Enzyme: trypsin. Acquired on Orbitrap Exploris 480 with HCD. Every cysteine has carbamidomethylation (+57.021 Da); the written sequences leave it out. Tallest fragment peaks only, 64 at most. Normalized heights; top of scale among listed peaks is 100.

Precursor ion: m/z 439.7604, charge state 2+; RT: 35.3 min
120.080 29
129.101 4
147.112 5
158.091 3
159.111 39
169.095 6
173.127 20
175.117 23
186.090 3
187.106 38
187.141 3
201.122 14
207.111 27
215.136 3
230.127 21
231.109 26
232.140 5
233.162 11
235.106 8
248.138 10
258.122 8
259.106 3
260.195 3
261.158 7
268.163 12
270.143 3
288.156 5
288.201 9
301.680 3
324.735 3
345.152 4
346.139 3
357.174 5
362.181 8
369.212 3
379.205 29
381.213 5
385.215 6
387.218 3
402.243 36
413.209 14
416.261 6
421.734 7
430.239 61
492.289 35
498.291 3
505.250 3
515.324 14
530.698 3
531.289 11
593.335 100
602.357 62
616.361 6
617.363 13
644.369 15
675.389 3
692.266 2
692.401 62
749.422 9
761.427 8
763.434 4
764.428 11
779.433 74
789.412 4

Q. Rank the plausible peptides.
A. VSVTIFGR
Certainty: secure, 99%

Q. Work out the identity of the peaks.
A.
mz,ion
175.117,y1
232.140,y2
379.205,y3
492.289,y4
593.335,y5
692.401,y6
779.433,y7
187.106,b2
387.218,b4
158.091,y1-NH3
362.181,y3-NH3
761.427,y7-H2O
381.213,y7-H2O^2+
169.095,b2-H2O
268.163,b3-H2O
369.212,b4-H2O
159.111,a2
173.127,int. VT-CO
187.141,int. TI-CO
201.122,int. VT
215.136,int. TI
233.162,int. IF-CO
261.158,int. IF
120.080,imm(F)

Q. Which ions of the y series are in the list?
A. y1, y2, y3, y4, y5, y6 and y7.